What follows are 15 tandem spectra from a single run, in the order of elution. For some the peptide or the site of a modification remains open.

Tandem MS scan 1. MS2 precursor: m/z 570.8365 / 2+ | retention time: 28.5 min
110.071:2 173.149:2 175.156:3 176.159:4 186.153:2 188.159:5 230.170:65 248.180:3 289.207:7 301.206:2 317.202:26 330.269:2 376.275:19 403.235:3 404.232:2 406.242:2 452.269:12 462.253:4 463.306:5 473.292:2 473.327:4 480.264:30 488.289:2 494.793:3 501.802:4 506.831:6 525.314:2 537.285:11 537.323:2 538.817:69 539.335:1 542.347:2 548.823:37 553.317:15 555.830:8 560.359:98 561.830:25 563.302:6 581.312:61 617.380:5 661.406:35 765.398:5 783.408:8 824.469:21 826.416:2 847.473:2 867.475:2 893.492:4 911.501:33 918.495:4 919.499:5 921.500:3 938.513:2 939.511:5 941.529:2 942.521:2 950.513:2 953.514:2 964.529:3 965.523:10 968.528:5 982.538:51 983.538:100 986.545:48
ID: unidentified

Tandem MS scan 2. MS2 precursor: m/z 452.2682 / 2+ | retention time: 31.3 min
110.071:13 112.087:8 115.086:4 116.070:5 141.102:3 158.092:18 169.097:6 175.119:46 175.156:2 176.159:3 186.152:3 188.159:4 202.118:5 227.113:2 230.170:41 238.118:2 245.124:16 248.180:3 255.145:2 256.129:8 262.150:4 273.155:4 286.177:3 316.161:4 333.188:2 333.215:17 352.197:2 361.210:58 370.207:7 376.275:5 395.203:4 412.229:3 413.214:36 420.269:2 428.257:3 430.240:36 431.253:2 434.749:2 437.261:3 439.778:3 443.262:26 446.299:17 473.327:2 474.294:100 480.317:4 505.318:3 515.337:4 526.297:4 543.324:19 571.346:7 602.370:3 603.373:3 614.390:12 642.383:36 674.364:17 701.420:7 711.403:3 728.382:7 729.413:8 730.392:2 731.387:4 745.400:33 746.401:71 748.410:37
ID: no reliable match

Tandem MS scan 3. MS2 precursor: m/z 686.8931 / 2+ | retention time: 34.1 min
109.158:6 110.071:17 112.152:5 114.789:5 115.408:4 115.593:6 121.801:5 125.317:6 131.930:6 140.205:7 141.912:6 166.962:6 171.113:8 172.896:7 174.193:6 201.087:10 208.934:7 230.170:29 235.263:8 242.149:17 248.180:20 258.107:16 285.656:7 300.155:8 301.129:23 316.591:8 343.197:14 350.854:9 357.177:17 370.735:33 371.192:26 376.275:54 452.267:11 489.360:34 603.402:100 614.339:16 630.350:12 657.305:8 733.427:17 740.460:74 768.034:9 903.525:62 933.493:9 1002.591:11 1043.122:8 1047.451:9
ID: no reliable match

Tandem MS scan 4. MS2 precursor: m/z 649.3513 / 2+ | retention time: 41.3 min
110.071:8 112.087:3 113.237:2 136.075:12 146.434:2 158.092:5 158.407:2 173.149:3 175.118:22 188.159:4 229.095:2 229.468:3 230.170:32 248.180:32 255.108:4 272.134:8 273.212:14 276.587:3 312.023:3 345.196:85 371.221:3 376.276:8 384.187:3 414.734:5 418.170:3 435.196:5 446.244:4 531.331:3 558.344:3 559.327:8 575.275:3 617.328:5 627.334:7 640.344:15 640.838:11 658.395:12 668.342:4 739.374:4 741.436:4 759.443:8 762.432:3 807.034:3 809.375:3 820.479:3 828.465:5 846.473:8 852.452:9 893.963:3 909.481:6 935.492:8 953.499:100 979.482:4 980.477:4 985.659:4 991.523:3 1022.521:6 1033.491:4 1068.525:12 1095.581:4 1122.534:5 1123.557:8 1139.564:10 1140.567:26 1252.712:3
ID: not identified

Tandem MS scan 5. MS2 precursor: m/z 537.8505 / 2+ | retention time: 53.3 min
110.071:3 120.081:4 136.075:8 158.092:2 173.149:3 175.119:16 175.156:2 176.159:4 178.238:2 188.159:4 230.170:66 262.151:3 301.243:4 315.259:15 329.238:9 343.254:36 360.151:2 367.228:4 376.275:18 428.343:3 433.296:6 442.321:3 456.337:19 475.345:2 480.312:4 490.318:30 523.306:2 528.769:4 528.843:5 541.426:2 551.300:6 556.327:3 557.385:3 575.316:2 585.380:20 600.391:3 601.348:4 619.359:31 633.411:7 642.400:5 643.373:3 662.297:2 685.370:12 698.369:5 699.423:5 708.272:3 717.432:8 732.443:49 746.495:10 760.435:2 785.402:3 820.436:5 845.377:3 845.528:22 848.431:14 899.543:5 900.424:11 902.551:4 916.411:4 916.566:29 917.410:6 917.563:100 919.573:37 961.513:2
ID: none found

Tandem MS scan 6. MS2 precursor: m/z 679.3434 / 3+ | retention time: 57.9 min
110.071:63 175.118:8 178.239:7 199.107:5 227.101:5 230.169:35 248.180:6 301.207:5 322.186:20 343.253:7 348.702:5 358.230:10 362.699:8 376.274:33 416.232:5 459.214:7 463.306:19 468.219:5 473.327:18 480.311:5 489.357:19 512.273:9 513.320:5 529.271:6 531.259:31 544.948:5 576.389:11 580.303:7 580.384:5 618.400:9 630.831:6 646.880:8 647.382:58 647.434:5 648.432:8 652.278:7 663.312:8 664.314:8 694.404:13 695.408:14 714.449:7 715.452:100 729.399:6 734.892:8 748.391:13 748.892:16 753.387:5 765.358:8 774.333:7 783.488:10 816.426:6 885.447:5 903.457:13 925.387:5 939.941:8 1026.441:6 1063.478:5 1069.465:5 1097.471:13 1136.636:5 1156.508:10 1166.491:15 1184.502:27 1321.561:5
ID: none found

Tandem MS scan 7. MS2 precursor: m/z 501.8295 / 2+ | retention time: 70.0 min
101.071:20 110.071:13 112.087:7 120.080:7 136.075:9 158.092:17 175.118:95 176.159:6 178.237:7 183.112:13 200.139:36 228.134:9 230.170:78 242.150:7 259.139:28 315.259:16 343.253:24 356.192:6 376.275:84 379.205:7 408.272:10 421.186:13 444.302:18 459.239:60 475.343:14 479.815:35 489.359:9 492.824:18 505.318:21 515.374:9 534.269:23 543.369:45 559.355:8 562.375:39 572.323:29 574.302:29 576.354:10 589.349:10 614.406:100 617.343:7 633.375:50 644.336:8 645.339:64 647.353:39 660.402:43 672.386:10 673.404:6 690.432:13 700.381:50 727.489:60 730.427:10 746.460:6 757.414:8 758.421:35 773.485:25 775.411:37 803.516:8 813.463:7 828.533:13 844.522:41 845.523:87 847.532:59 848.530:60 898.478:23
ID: (tmt)-LTVALTR, probability 80%
Fragment ions:
ion	m/z
b4	614.41
y1	175.12
intact tag	230.17
b5	727.49
b3	543.37
y6	660.40
y2-NH3	259.14
b1	343.25
b2	444.30
parent-H2O²⁺	492.82
y1-NH3	158.09
a1	315.26
b6	828.53
a3	515.37
y5	559.36
Imm-R-NH3	112.09

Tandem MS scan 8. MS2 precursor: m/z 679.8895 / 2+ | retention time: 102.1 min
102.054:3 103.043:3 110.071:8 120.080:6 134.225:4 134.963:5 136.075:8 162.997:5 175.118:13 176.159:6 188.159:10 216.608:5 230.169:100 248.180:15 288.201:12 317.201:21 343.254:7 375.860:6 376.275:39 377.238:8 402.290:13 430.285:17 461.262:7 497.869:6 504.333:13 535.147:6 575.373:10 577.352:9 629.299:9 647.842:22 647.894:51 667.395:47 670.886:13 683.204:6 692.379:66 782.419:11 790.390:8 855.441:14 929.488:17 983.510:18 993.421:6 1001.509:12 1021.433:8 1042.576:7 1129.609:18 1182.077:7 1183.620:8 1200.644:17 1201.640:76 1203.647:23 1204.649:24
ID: no confident match

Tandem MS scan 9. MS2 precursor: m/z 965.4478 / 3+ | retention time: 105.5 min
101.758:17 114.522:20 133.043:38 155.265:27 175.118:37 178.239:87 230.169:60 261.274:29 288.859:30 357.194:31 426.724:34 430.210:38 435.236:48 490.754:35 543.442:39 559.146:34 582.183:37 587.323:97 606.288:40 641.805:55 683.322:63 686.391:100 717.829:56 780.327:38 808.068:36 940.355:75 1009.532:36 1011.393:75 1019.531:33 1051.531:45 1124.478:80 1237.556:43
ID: unknown

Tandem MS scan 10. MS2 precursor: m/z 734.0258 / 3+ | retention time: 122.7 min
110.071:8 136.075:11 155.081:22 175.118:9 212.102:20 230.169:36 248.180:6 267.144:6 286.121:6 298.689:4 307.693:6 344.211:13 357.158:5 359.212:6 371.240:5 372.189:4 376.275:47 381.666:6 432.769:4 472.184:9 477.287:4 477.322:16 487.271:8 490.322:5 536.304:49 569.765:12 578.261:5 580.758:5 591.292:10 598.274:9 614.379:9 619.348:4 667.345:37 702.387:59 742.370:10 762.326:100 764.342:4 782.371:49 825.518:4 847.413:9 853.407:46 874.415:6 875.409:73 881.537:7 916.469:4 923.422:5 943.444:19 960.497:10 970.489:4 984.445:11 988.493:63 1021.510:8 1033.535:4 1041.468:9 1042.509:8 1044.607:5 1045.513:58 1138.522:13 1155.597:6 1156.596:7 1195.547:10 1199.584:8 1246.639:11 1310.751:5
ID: unidentified

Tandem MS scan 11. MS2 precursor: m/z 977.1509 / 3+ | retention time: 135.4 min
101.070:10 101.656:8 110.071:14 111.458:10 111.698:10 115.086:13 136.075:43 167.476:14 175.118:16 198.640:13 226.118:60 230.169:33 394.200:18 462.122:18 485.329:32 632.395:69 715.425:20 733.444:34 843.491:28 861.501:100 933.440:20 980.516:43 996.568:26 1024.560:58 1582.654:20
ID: no peptide assigned

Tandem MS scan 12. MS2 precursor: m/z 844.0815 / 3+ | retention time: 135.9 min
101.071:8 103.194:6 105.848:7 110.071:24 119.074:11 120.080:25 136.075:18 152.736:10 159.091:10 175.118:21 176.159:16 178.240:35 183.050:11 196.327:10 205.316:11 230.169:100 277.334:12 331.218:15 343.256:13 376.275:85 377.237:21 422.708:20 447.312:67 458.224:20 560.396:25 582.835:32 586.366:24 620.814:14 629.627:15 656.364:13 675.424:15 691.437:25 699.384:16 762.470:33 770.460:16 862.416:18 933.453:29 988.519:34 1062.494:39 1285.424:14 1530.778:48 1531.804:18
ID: no peptide assigned

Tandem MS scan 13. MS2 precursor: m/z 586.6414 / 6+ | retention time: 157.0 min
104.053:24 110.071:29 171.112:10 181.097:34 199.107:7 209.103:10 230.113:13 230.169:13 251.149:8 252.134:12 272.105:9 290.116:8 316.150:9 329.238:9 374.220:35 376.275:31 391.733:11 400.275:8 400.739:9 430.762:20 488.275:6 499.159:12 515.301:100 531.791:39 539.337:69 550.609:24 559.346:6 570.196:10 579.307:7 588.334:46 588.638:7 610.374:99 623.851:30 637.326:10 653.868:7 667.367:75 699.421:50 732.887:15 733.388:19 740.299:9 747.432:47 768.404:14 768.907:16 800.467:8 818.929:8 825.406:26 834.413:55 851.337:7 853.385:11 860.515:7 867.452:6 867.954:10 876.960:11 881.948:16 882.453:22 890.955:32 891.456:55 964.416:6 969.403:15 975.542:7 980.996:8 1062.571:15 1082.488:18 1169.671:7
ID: unknown

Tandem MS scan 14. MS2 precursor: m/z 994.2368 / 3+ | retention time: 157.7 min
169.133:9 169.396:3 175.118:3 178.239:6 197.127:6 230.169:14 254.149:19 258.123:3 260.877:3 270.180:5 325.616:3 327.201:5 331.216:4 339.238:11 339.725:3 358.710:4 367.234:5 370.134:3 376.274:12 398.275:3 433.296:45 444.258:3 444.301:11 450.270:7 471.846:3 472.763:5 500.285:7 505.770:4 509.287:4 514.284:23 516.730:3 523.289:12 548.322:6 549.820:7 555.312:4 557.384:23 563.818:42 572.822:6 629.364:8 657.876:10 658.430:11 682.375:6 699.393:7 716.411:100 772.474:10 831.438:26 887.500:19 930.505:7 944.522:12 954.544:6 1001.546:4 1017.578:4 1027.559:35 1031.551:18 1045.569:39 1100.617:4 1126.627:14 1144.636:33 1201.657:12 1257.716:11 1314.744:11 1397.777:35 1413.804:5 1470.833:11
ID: (tmt)-QMLLGGDSILRDSYMQK(tmt)LPK(tmt), probability 85%
Fragment ions:
ion	m/z
b9	1144.64
b8	1031.55
b9-H2O	1126.63
b7	944.52
y1	376.27
b10	1257.72
b5	772.47
b11	1413.80

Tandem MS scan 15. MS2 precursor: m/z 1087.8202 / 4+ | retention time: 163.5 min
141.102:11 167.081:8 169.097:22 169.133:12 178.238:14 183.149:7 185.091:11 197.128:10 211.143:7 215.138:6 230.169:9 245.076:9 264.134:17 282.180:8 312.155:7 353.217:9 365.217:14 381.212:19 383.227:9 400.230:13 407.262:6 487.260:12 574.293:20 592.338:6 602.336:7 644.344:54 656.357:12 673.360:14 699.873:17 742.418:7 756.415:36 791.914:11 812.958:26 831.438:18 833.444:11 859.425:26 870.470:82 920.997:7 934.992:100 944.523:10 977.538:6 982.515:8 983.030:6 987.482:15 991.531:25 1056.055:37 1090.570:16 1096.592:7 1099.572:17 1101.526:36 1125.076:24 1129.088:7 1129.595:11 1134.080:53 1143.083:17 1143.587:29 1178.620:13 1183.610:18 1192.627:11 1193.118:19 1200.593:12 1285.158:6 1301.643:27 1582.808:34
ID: none found

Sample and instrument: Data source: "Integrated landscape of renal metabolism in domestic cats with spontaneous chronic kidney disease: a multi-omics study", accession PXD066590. Organism of origin: Felis catus. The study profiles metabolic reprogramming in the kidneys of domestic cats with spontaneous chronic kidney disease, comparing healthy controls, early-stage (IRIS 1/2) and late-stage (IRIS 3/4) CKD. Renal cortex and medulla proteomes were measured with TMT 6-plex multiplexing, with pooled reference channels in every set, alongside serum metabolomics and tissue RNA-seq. Recorded for this sample: material: kidney cortex. The digesting enzyme was trypsin. Tandem mass spectra were obtained on Orbitrap Fusion Lumos.